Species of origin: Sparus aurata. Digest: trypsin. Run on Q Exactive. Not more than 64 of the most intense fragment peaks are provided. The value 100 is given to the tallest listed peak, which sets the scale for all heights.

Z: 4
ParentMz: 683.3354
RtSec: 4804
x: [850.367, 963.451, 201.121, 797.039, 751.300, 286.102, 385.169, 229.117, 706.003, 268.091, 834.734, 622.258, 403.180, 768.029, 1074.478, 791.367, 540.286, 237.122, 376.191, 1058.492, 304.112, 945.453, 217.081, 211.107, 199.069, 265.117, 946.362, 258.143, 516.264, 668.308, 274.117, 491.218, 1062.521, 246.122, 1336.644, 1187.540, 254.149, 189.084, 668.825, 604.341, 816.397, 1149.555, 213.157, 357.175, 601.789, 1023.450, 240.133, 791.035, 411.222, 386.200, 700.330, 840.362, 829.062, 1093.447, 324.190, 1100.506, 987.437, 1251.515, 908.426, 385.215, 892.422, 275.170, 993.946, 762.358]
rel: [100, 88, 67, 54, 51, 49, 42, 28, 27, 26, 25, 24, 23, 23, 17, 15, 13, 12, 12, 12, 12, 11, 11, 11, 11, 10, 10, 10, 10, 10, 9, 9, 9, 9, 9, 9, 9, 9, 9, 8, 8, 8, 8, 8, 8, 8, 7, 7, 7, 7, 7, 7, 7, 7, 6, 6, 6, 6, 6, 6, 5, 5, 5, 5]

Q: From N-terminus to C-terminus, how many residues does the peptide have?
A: Peptide length = 22 residues.

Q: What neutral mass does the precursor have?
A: 2729.312 Da; that is (m/z − 1.00728) times 4.

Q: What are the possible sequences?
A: EVISWLDRNQSAEKEEFEHQQK (firm, 99%)

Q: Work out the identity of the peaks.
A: 275.170 [y2 +QK]; 540.286 [y4 +HQ]; 816.397 [y6 +FE]; 1074.478 [y8 +EE]; 601.789 [y9^2+ +K]; 668.308 [y16^3+]; 1058.492 [y17^2+ +L]; 706.003 [y17^3+]; 768.029 [y18^3+ +W]; 797.039 [y19^3+ +S]; 834.734 [y20^3+ +I]; 229.117 [b2 +EV]; 258.143 [y2-NH3]; 385.215 [y3-H2O]; 386.200 [y3-NH3]; 211.107 [b2-H2O]; 324.190 [b3-H2O]; 411.222 [b4-H2O]; 201.121 [a2]

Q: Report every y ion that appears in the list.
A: y2, y4, y6, y8, y9, y16, y17, y18, y19 and y20.

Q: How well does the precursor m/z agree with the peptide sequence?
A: Since the calculated m/z is 683.3334, the error works out to +2.9 ppm.